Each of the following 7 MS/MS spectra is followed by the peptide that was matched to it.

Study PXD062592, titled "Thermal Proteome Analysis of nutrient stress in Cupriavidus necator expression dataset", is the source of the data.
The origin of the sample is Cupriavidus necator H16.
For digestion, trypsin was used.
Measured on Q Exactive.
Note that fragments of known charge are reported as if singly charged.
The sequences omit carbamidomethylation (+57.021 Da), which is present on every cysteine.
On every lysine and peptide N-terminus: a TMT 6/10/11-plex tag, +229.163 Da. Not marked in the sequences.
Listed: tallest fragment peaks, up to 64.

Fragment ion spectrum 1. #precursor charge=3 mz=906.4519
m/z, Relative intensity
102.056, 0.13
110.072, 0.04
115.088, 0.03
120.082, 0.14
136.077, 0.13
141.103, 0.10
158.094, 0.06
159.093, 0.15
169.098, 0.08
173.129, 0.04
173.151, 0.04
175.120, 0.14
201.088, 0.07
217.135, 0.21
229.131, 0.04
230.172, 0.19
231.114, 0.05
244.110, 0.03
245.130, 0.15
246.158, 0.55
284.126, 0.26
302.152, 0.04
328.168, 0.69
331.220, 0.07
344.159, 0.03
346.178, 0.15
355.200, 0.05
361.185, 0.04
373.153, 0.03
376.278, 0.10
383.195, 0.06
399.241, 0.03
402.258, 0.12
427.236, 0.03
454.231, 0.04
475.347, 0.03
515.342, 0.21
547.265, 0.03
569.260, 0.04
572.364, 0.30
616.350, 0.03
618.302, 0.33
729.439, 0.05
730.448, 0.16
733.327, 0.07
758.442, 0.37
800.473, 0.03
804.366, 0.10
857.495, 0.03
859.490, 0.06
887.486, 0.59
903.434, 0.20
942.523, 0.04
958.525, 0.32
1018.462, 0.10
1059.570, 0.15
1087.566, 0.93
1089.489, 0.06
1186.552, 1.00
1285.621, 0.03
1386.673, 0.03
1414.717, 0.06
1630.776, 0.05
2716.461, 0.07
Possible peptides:
- TALGWEAEPFTVPADVADAWDAR, high, 99%
Molecular formula: C121[13C]4H182N29[15N]O38
Intensity explained: 91%
Measured neutral mass: 2716.334 Da
Stretches of unproven order: P9-F10
Ion assignments: 102.06 immonium E | 120.08 immonium F | 141.10 PA-CO internal | 158.09 y1-NH3 | 159.09 immonium W | 169.10 PA internal | 175.12 y1 | 201.09 EA internal | 217.14 PF-CO internal | 229.13 y2-NH3 | 230.17 tag ion | 244.11 GW internal | 245.13 PF internal | 246.16 y2 | 284.13 PAD internal | 328.17 PFT-H2O internal | 331.22 b1 | 344.16 y3-NH3 | 346.18 PFT internal | 361.19 y3 | 373.15 GWE internal | 383.20 VPAD internal | 402.26 b2 | 454.23 PADVA internal | 515.34 b3 | 547.27 y4 | 569.26 PADVAD internal | 572.36 b4 | 618.30 y5 | 730.45 a5 | 733.33 y6 | 758.44 b5 | 804.37 y7 | 859.49 a6 | 887.49 b6 | 903.43 y8 | 958.53 b7 | 1018.46 y9 | 1059.57 a8 | 1087.57 b8 | 1089.49 y10 | 1186.55 y11 | 1285.62 y12 | 1386.67 y13 | 1414.72 b11-H2O | 1630.78 y15

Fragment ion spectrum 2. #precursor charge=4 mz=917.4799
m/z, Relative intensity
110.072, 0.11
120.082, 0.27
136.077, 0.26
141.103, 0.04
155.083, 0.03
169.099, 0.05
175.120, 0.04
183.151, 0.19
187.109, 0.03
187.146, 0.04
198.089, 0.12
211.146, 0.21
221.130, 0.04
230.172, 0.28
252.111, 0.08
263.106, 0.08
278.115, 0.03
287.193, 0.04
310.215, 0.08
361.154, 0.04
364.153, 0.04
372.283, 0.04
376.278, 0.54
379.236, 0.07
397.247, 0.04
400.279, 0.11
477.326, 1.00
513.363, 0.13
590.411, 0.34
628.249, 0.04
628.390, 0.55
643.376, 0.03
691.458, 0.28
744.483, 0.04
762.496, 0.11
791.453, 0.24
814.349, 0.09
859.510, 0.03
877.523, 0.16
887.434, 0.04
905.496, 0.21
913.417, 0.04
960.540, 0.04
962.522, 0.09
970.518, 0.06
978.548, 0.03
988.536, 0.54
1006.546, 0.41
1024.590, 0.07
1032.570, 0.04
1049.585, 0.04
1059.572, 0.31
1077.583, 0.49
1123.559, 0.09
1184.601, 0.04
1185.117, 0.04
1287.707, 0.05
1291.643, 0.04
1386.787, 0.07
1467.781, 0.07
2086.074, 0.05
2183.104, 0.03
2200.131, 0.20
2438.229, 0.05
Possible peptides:
- GILDYNTAPLVSVDFNHNPASSTFDATLTK, high, 99%
Molecular formula: C159[13C]8H258N38[15N]2O52
Intensity explained: 87%
Measured neutral mass: 3665.890 Da
Stretches of unproven order: P9-V11, S12-H17, P19-T23
Ion assignments: 110.07 immonium H | 120.08 immonium F | 136.08 immonium Y | 141.10 AP-CO internal | 169.10 AP internal | 183.15 PL-CO internal | 187.11 VS internal | 211.15 PL internal | 230.17 tag ion | 252.11 NH internal | 263.11 DF internal | 278.12 YN internal | 287.19 b1 | 310.22 PLV internal | 364.15 TFD internal | 372.28 a2 | 376.28 y1 | 397.25 PLVS internal | 400.28 b2 | 477.33 y2 | 513.36 b3 | 590.41 y3 | 628.39 b4 | 691.46 y4 | 744.48 y5-H2O | 762.50 y5 | 791.45 b5 | 859.51 y6-H2O | 877.52 y6 | 905.50 b6 | 978.55 a7 | 988.54 b7-H2O | 1006.55 b7 | 1024.59 y7 | 1049.59 a8 | 1059.57 b8-H2O | 1077.58 b8 | 1386.79 b11 | 2086.07 b17 | 2183.10 b18-NH3 | 2200.13 b18 | 2438.23 b21-NH3

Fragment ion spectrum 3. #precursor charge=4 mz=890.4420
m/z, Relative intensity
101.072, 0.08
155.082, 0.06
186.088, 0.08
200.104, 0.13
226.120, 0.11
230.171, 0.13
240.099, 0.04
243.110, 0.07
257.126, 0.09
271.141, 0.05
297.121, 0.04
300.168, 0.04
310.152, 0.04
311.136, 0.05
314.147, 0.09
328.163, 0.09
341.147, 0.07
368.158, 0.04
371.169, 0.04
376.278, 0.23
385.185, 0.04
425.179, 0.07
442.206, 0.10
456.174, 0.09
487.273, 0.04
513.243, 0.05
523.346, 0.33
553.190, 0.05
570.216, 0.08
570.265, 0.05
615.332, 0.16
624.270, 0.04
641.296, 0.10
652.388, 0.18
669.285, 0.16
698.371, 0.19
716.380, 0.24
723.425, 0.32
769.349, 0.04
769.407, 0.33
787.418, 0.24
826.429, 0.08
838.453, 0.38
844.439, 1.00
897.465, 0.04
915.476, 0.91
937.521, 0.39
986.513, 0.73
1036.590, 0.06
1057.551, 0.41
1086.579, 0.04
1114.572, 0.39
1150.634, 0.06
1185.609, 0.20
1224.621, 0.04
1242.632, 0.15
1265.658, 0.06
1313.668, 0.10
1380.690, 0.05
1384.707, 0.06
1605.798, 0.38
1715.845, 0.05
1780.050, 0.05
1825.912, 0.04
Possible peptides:
- AGEGATAGAAAGAGAAGGQQAQPQDDNVVDAEFK, high, 99%
Molecular formula: C143[13C]8H238N42[15N]2O55
Intensity explained: 92%
Measured neutral mass: 3557.739 Da
Stretches of unproven order: A1-E3, G4-A5, G17-A21, P23-Q24
Ion assignments: 101.07 immonium Q | 186.09 GQ internal | 200.10 QA internal | 226.12 QP internal | 230.17 tag ion | 243.11 GGQ internal | 257.13 QQ internal | 271.14 AGAA internal | 314.15 GQQ internal | 328.16 QQA internal | 341.15 PQD internal | 371.17 GGQQ internal | 376.28 y1 | 385.19 GQQA internal | 456.17 PQDD internal | 487.27 b3 | 523.35 y2 | 570.22 PQDDN internal | 615.33 b5 | 652.39 y3 | 669.29 PQDDNV internal | 698.37 b6-H2O | 716.38 b6 | 723.43 y4 | 769.41 b7-H2O | 787.42 b7 | 826.43 b8-H2O | 838.45 y5 | 844.44 b8 | 897.47 b9-H2O | 915.48 b9 | 937.52 y6 | 986.51 b10 | 1036.59 y7 | 1057.55 b11 | 1086.58 a12 | 1114.57 b12 | 1150.63 y8 | 1185.61 b13 | 1224.62 b14-H2O | 1242.63 b14 | 1265.66 y9 | 1313.67 b15 | 1380.69 y10 | 1384.71 b16 | 1605.80 y12 | 1715.85 y13-H2O | 1825.91 b21

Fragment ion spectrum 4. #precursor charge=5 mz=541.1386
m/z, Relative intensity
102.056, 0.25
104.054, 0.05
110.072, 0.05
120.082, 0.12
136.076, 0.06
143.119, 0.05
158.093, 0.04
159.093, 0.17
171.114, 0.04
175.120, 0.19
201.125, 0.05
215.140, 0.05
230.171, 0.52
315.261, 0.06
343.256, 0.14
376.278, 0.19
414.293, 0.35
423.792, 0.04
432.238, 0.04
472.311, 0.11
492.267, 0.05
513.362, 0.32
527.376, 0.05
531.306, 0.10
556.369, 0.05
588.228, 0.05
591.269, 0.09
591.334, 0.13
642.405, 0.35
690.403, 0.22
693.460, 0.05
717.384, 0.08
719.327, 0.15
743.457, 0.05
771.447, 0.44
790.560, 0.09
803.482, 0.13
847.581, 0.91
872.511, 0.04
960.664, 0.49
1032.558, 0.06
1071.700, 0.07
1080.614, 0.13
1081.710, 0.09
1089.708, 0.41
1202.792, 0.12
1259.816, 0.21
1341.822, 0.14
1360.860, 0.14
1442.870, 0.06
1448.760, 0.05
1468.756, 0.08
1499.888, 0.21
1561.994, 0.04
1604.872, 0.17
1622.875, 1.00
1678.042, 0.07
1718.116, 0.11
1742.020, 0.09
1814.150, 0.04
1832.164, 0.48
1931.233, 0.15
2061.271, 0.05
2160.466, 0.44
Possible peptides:
- LAVEEVNKTGLEIGGKK, high, 99%
Molecular formula: C110[13C]16H217N25[15N]4O34
Intensity explained: 61%
Measured neutral mass: 2700.657 Da
Stretches of unproven order: G15-K16
Ion assignments: 102.06 immonium E | 143.12 AV-CO internal | 171.11 AV internal | 230.17 tag ion | 315.26 a1 | 343.26 b1 | 376.28 y1 | 414.29 b2 | 472.31 NK internal | 513.36 b3 | 642.41 b4 | 743.46 a5 | 771.45 b5 | 790.56 y3 | 847.58 y4 | 960.66 y5 | 1071.70 y6-H2O | 1089.71 y6 | 1202.79 y7 | 1259.82 y8 | 1341.82 b8 | 1360.86 y9 | 1442.87 b9 | 1499.89 b10 | 1718.12 y10 | 1742.02 b12 | 1814.15 y11-H2O | 1832.16 y11 | 1931.23 y12

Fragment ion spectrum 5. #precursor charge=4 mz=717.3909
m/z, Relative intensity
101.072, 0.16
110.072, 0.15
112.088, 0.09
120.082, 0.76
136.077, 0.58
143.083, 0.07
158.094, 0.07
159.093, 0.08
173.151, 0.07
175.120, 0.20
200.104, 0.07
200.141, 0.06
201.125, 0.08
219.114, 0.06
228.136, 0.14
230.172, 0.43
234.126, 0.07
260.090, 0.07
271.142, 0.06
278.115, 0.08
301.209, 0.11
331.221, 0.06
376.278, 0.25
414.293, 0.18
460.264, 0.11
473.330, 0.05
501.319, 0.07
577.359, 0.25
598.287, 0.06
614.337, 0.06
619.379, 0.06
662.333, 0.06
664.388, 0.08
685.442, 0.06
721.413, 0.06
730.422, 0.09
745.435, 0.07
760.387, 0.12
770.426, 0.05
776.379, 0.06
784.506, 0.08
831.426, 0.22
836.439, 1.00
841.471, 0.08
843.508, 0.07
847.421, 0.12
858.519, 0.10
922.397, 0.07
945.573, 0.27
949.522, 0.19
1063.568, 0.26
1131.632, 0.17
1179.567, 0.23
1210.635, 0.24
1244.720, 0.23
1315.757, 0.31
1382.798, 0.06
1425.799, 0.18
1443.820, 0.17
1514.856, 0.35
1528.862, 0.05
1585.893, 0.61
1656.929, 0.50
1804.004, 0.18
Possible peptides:
- AIYSGDLNFAAAQALADKLRDGQ, high, 99%
Molecular formula: C121[13C]8H206N32[15N]2O39
Intensity explained: 72%
Measured neutral mass: 2865.534 Da
Stretches of unproven order: A16-D17, K18-Q23
Ion assignments: 101.07 immonium Q | 112.09 immonium R-NH3 | 120.08 immonium F | 136.08 immonium Y | 143.08 AA internal | 200.10 AQ internal | 200.14 LN-CO internal | 219.11 FA internal | 228.14 LN internal | 230.17 tag ion | 260.09 SGD internal | 271.14 AAQ internal | 301.21 b1 | 414.29 b2 | 577.36 b3 | 664.39 b4 | 721.41 b5 | 836.44 b6 | 945.57 y6 | 949.52 b7 | 1063.57 b8 | 1131.63 y8 | 1210.64 b9 | 1244.72 y9 | 1315.76 y10 | 1425.80 y11-H2O | 1443.82 y11 | 1514.86 y12 | 1585.89 y13 | 1656.93 y14 | 1804.00 y15

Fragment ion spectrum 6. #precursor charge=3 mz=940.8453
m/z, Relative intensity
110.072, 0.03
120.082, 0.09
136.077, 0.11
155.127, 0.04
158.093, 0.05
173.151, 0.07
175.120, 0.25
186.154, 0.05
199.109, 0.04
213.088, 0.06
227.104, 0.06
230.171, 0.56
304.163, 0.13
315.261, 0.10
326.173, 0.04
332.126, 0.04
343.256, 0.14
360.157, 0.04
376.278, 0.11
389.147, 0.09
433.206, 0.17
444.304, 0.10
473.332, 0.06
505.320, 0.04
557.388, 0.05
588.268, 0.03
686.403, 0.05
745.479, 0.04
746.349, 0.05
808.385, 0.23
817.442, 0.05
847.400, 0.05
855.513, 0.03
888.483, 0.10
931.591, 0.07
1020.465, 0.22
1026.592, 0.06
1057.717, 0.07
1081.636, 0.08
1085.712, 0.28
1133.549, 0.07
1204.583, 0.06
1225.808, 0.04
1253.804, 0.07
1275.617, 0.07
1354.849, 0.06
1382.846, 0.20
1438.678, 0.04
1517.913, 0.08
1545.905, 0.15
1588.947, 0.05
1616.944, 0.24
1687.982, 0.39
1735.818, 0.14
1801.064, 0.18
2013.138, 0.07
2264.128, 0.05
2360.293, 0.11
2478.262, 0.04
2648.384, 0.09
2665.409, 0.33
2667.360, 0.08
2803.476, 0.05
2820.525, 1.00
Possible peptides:
- LTINGKPAEYAALPDFLDEER, high, 99%
Molecular formula: C122[13C]8H204N28[15N]2O39
Intensity explained: 75%
Measured neutral mass: 2819.514 Da
Stretches of unproven order: N4-K6, P7-A8, P14-D15, F16-D18
Ion assignments: 120.08 immonium F | 136.08 immonium Y | 158.09 y1-NH3 | 175.12 y1 | 213.09 PD internal | 230.17 tag ion | 304.16 y2 | 315.26 a1 | 326.17 LPD internal | 343.26 b1 | 360.16 PDF internal | 433.21 y3 | 444.30 b2 | 557.39 b3 | 588.27 PDFLD internal | 808.39 y6 | 1020.47 y8 | 1057.72 a6 | 1085.71 b6 | 1133.55 y9 | 1204.58 y10 | 1225.81 a8 | 1253.80 b8 | 1275.62 y11 | 1354.85 a9 | 1382.85 b9 | 1438.68 y12 | 1517.91 a10 | 1545.91 b10 | 1588.95 a11 | 1616.94 b11 | 1687.98 b12 | 1735.82 y15 | 1801.06 b13 | 2013.14 b15 | 2264.13 y18 | 2478.26 y20 | 2820.53 precursor

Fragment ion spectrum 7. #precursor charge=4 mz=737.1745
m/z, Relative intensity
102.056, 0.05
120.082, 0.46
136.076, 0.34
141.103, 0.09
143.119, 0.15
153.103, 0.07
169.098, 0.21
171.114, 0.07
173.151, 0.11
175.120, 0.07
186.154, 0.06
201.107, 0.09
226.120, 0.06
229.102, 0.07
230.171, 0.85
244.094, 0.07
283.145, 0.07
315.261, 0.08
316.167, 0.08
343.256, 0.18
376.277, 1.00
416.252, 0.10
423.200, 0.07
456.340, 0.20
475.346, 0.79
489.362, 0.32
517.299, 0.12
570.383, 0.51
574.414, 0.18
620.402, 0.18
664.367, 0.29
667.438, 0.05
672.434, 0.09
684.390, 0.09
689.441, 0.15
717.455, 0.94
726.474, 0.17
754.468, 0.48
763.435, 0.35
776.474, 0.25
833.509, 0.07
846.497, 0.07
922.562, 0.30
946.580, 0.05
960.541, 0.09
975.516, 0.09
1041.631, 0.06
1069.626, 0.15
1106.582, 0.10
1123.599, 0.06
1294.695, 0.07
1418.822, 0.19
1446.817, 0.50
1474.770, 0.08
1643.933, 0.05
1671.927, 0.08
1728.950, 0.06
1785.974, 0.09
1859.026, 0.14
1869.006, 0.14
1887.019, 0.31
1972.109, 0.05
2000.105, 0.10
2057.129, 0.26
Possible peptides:
- WTFVPDNKPGAGGTIGISDVVK, high, 99%
Molecular formula: C127[13C]12H220N29[15N]3O37
Intensity explained: 55%
Measured neutral mass: 2944.669 Da
Stretches of unproven order: P5-D6, N7-K8, P9-A11
Ion assignments: 120.08 immonium F | 143.12 IG-CO internal | 171.11 IG internal | 226.12 PGA internal | 230.17 tag ion | 376.28 y1 | 416.25 b1 | 475.35 y2 | 517.30 b2 | 574.41 y3 | 664.37 b3 | 684.39 PDNK internal | 689.44 y4 | 763.44 b4 | 776.47 y5 | 946.58 y7 | 975.52 b6 | 1418.82 a8 | 1446.82 b8 | 1643.93 a11 | 1671.93 b11 | 1728.95 b12 | 1785.97 b13 | 1859.03 a14 | 1869.01 b14-H2O | 1887.02 b14 | 1972.11 a15 | 2000.11 b15 | 2057.13 b16